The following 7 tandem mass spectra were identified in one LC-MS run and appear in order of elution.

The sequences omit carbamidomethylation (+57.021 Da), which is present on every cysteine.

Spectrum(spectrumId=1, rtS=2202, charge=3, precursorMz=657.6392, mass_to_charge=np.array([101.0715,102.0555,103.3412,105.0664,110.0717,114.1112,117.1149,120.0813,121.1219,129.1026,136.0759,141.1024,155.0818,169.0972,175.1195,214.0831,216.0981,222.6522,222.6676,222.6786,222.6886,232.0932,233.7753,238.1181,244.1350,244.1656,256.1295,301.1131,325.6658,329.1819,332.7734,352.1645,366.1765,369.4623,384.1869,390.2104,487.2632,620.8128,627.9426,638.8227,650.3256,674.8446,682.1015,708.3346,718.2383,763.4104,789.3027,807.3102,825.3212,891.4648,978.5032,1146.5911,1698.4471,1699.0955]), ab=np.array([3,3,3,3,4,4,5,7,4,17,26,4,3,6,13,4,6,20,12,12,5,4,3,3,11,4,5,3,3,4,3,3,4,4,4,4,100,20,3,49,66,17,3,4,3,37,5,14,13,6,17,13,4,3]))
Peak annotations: {"y1 +R": 175.1195, "y3 +QS": 390.2104, "y4 +P": 487.2632, "y4 2+": 244.1350, "y5 +Y": 650.3256, "y5 2+": 325.6658, "y6 +L": 763.4104, "y7 +Q": 891.4648, "y8 +S": 978.5032, "y10 +PA": 1146.5911, "b3 +SGS": 232.0932, "b10": 825.3212, "b3-H2O": 214.0831, "b4-H2O": 301.1131, "b10-H2O": 807.3102, "internal-PA-CO": 141.1024, "internal-PA": 169.0972, "internal-SQ": 216.0981, "internal-GTP-H2O": 238.1181, "internal-GTP": 256.1295, "internal-SQL": 329.1819, "internal-PASQ": 384.1869, "Imm-Q": 101.0715, "Imm-Y": 136.0759}
Putative peptide: SGSSSSSSGTPASQLYPQSR (probable, 90%)
Error: -1.0 ppm
Intensity explained: 61%

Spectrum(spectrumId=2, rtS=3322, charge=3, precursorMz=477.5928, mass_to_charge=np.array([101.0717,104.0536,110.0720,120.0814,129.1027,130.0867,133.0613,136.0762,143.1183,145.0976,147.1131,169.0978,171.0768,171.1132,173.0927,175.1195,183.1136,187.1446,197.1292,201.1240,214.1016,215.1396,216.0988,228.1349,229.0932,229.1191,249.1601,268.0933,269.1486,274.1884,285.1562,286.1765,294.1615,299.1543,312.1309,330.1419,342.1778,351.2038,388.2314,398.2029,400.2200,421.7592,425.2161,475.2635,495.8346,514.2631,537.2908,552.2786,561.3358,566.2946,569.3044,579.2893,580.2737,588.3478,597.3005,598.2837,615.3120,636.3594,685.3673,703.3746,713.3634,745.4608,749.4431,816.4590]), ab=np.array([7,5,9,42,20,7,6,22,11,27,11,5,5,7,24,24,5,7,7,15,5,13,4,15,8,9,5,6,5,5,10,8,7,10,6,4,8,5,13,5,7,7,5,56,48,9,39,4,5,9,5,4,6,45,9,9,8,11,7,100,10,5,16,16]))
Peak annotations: {"y1 +R": 175.1195, "y2 +V": 274.1884, "y3 +N": 388.2314, "y4 +S": 475.2635, "y5 +L": 588.3478, "y6 +D": 703.3746, "y7 +L": 816.4590, "b2 +TA": 173.0927, "b3 +L": 286.1765, "b4 +N": 400.2200, "b5 +N": 514.2631, "b6 +T": 615.3120, "y6-H2O": 685.3673, "b6-H2O": 597.3005, "b6-NH3": 598.2837, "a2": 145.0976, "internal-LS-H2O": 183.1136, "internal-TL-CO": 187.1446, "internal-TL-H2O": 197.1292, "internal-LS": 201.1240, "internal-TL": 215.1396, "internal-NT": 216.0988, "internal-LN": 228.1349, "internal-NN": 229.0932, "internal-LD": 229.1191, "internal-NNT-H2O": 312.1309, "internal-NNT": 330.1419, "internal-LNN": 342.1778}
Putative peptide: TALNNTLDLSNVR (secure, 99%)
Error: +2.8 ppm
Intensity explained: 55%

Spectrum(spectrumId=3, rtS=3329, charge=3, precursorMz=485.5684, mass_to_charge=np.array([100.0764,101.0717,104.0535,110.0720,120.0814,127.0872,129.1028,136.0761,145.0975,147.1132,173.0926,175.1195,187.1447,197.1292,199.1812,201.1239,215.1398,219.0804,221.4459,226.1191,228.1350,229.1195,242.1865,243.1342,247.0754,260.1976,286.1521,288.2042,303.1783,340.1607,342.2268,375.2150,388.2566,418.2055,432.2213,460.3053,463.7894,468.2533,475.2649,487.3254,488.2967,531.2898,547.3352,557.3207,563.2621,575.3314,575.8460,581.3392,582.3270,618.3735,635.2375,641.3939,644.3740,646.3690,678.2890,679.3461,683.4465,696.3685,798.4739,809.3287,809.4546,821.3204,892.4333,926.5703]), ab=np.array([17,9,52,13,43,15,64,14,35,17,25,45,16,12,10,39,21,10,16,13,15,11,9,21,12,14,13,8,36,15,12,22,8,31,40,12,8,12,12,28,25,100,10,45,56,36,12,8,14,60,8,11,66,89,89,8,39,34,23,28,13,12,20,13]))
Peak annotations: {"y1 +R": 175.1195, "y2 +Q": 303.1783, "y3 +E": 432.2213, "y4 +M": 563.2621, "y5 +D": 678.2890, "y6 +M": 809.3287, "b3 +RFA": 375.2150, "b4 +L": 488.2967, "b5 +S": 575.3314, "b6 +A": 646.3690, "b8 +MD": 892.4333, "y2-NH3": 286.1521, "b5-H2O": 557.3207, "a4": 460.3053, "a5": 547.3352, "a6": 618.3735, "Imm-Q": 101.0717, "Imm-M": 104.0535, "Imm-F": 120.0814}
Putative peptide: RFALSAMDMEQR (secure, 99%)
Error: +1.9 ppm
Intensity explained: 44%
Probably co-isolated: DLKPQNLLINER (3+), giving b2 229.1195, y3 418.2055, y4 531.2898, b5 582.3270, y5 644.3740, b6 696.3685, b7 809.4546

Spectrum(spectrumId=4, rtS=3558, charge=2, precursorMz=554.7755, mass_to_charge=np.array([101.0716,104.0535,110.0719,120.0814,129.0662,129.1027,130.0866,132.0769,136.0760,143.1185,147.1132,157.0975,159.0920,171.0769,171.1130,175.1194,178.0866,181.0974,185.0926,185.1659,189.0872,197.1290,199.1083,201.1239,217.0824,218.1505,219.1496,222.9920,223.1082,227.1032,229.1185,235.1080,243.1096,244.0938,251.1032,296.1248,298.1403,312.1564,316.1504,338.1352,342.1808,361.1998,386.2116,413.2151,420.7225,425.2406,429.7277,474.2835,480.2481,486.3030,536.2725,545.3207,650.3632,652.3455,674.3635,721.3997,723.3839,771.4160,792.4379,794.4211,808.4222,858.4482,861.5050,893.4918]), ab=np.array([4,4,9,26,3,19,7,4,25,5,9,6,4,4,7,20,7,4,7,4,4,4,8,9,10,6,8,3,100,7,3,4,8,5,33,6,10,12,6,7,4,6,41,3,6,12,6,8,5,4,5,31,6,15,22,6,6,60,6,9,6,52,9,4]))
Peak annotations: {"y1 +R": 175.1194, "y2 +W": 361.1998, "y3 +L": 474.2835, "y4 +A": 545.3207, "y5 +E": 674.3635, "y6 +P": 771.4160, "y6 2+": 386.2116, "y7 +S": 858.4482, "y7 2+": 429.7277, "b2 +SY": 251.1032, "b3 +S": 338.1352, "y7-H2O 2+": 420.7225, "a2": 223.1082, "internal-SP-CO": 157.0975, "internal-SP": 185.0926, "internal-PE-CO": 199.1083, "internal-PE": 227.1032, "internal-PEA": 298.1403, "Imm-Y": 136.0760, "Imm-W": 159.0920}
Putative peptide: SYSPEALWR (secure, 99%)
Error: +1.4 ppm
Intensity explained: 60%
Probably co-isolated: NQVAMNPTNTIFDAK (3+), giving y1 147.1132, y2 218.1505, b2 243.1096, b3 342.1808, b4 413.2151, y4 480.2481, y7 808.4222

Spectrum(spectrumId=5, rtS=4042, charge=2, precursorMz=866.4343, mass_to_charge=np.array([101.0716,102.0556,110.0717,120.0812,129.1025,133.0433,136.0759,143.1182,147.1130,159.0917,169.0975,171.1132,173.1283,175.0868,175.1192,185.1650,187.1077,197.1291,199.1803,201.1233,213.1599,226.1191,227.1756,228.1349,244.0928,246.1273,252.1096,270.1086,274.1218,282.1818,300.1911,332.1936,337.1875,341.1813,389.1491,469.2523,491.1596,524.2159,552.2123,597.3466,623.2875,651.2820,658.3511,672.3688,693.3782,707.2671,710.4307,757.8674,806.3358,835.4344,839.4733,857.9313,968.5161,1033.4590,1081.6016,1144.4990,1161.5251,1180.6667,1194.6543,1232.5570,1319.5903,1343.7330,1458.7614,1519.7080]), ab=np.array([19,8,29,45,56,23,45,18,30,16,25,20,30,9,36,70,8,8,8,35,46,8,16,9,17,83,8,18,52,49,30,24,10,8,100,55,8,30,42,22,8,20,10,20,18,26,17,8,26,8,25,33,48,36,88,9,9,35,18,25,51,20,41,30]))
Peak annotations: {"y1 +K": 147.1130, "y3 +NA": 332.1936, "y4 +H": 469.2523, "y5 +K": 597.3466, "y6 +L": 710.4307, "y7 +E": 839.4733, "y8 +E": 968.5161, "y9 +L": 1081.6016, "y10 +V": 1180.6667, "y11 +Y": 1343.7330, "y11 2+": 672.3688, "y12 +D": 1458.7614, "b2 +CL": 274.1218, "b3 +D": 389.1491, "b4 +Y": 552.2123, "b5 +V": 651.2820, "b12 2+": 757.8674, "y1-H2O": 129.1025, "y2-NH3": 201.1233, "a1": 133.0433, "a2": 246.1273, "a4": 524.2159, "a5": 623.2875, "parent-NH3 2+": 857.9313, "internal-VL-CO": 185.1650, "internal-VL": 213.1599, "internal-HN": 252.1096, "Imm-E": 102.0556, "Imm-H": 110.0717, "Imm-Y": 136.0759}
Putative peptide: CLDYVLEELKHNAK (probable, 90%)
Error: -7.0 ppm
Intensity explained: 62%

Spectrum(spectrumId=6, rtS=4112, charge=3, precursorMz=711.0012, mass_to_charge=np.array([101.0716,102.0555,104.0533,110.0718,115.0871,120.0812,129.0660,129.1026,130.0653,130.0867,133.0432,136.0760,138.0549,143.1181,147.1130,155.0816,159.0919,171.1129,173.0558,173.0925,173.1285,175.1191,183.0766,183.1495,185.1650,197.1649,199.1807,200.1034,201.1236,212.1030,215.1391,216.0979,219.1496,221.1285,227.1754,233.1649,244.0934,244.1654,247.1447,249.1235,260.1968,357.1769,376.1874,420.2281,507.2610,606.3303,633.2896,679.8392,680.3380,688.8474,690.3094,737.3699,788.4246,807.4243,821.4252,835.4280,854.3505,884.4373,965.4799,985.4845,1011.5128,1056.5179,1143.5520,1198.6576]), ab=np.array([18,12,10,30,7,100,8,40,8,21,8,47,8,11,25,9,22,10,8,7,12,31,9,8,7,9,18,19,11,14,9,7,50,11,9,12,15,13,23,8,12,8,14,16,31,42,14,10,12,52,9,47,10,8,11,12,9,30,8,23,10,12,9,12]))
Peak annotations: {"y1 +K": 147.1130, "y2 +L": 260.1968, "y3 +C": 420.2281, "y4 +S": 507.2610, "y5 +V": 606.3303, "y6 +M": 737.3699, "y7 +F": 884.4373, "y8 +T": 985.4845, "y9 +A": 1056.5179, "y10 +S": 1143.5520, "b2 +FV": 247.1447, "b3 +E": 376.1874, "b5 +EQ": 633.2896, "b6 +G": 690.3094, "y1-H2O": 129.1026, "y1-NH3": 130.0867, "a2": 219.1496, "internal-GP": 155.0816, "internal-AT": 173.0925, "internal-PN": 212.1030, "internal-TF-CO": 221.1285, "internal-TF": 249.1235, "Imm-Q": 101.0716, "Imm-E": 102.0555, "Imm-M": 104.0533, "Imm-F": 120.0812, "Imm-C(cam)": 133.0432}
Putative peptide: FVEEQGPNSSATFMVSCLK (secure, 99%)
Error: +2.6 ppm
Intensity explained: 55%

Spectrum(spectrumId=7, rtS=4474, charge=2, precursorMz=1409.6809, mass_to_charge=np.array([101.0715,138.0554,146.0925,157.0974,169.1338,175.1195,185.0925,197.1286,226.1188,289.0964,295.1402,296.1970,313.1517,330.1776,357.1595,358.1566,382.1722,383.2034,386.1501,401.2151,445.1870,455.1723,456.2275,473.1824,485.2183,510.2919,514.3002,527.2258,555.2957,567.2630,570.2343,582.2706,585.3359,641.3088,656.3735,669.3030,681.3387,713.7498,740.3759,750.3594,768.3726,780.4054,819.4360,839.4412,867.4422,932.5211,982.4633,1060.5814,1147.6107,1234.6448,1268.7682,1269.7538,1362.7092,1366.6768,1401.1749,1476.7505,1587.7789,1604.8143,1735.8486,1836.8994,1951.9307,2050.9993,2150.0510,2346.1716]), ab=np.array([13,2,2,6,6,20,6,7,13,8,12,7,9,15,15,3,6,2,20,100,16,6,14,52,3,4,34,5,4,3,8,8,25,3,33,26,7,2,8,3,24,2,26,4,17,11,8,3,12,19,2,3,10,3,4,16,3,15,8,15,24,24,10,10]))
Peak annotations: {"y1 +R": 175.1195, "y3 +PE": 401.2151, "y4 +L": 514.3002, "y5 +A": 585.3359, "y6 +A": 656.3735, "y7 +Y": 819.4360, "y8 +L": 932.5211, "y9 +Q": 1060.5814, "y10 +S": 1147.6107, "y11 +S": 1234.6448, "y12 +Q": 1362.7092, "y13 +N": 1476.7505, "y14 +Q": 1604.8143, "y15 +M": 1735.8486, "y16 +T": 1836.8994, "y17 +D": 1951.9307, "y18 +V": 2050.9993, "y19 +V": 2150.0510, "y21 +PV": 2346.1716, "b2 +SP": 185.0925, "b3 +Q": 313.1517, "b4 +C": 473.1824, "b5 +P": 570.2343, "b6 +V": 669.3030, "b7 +V": 768.3726, "b8 +V": 867.4422, "b9 +D": 982.4633, "y3-H2O": 383.2034, "y14-NH3": 1587.7789, "b3-H2O": 295.1402, "b4-H2O": 455.1723, "b7-H2O": 750.3594, "a2": 157.0974, "a4": 445.1870, "a6": 641.3088, "a7": 740.3759, "a8": 839.4412, "parent-NH3 2+": 1401.1749, "internal-PV-CO": 169.1338, "internal-PV": 197.1286, "internal-PQ": 226.1188, "internal-QC": 289.0964, "internal-PVV": 296.1970, "internal-CPV": 357.1595, "internal-PQC": 386.1501, "internal-CPVV": 456.2275, "internal-QCPV": 485.2183, "internal-PVVVD": 510.2919, "internal-PQCPV": 582.2706, "internal-PQCPVV": 681.3387, "Imm-Q": 101.0715}
Putative peptide: SPQCPVVVDTMQNQSSQLYAALPER (secure, 99%)
Error: +1.7 ppm
Intensity explained: 93%

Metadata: Source species: Homo sapiens. Conditions of this sample: material: kidney tissue; method: LC-MS/MS, Q Exactive HF. The enzyme used for digestion was trypsin. Fragmentation technique: HCD.